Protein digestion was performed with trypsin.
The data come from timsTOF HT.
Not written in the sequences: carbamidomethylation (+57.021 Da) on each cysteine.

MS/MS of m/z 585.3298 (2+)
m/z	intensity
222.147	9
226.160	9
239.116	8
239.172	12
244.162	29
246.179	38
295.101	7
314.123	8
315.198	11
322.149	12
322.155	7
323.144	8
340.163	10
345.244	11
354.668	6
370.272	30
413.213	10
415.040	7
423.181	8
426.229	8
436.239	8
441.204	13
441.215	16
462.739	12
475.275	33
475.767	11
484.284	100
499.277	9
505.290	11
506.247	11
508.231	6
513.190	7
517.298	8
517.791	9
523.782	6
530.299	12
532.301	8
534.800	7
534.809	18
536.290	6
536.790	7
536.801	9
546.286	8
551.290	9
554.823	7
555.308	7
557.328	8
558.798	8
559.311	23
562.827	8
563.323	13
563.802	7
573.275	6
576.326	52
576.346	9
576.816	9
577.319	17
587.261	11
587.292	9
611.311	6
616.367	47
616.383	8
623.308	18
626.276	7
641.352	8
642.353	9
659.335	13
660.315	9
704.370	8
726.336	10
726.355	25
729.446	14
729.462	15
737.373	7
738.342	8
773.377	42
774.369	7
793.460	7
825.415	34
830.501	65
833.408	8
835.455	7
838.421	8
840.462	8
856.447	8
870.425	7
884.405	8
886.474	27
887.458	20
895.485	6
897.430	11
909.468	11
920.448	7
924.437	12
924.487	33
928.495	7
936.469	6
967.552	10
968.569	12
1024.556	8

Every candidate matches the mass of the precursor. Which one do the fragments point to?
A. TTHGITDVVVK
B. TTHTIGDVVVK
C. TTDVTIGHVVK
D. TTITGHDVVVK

TTHTIGDVVVK, option B.

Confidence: 99%
Annotation: y2 at 246.179 | b3-H2O at 322.149 | b3 at 340.163 | y3 at 345.244 | b7-H2O++ at 354.668 | b8++ at 413.213 | b4 at 441.204 | b9++ at 462.739 | y9-H2O++ at 475.275 | y9-NH3++ at 475.767 | y9++ at 484.284 | y10++ at 534.809 | b5-H2O at 536.290 | precursor-H2O++ at 576.326 | precursor-NH3++ at 576.816 | b6 at 611.311 | y6 at 616.367 | b7 at 726.336 | y7 at 729.446 | b8 at 825.415 | y8 at 830.501 | b9 at 924.487 | y9 at 967.552